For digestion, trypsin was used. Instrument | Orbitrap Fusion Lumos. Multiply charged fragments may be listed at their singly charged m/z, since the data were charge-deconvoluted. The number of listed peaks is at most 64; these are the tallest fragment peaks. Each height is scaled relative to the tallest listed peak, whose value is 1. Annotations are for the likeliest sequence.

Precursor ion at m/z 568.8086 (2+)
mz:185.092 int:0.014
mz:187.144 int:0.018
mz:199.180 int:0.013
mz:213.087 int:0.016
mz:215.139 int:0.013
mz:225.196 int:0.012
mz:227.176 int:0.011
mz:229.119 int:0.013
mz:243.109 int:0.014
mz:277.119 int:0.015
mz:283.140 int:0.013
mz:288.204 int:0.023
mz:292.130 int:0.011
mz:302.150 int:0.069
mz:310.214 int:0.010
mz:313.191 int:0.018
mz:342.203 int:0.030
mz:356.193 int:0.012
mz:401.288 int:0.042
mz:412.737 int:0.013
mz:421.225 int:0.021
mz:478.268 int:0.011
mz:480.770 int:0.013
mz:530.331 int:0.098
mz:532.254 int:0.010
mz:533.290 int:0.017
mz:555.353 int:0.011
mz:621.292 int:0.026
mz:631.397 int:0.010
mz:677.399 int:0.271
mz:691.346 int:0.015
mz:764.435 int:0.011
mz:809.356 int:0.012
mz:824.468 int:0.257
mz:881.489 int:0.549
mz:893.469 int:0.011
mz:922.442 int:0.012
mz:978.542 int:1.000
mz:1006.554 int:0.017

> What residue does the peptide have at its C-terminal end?
That is arginine (R).

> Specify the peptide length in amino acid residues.
Number of residues: 10.

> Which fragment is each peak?
y2 = 288.20, y3 = 401.29, y4 = 530.33, y5 = 677.40, y6 = 824.47, y6²⁺ = 412.74, y7 = 881.49, y8 = 978.54, y9²⁺ = 533.29, y8-H2O²⁺ = 480.77, int(SP) = 185.09, int(LL-CO) = 199.18, int(LL) = 227.18, int(FE) = 277.12, int(PGF) = 302.15, int(PGFFEL) = 691.35

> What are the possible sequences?
ASPGFFELLR, very high, 99%

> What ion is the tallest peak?
At m/z 978.542 the ion is y8, which denotes the last 8 residues (PGFFELLR), charge 1+.

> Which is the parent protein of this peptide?
Bypass of stop codon protein 6 (BSC6, Q08280), residues 290 to 299.

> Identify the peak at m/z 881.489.
At m/z 881.489: y7, corresponding to the last 7 residues (GFFELLR), charge 1+.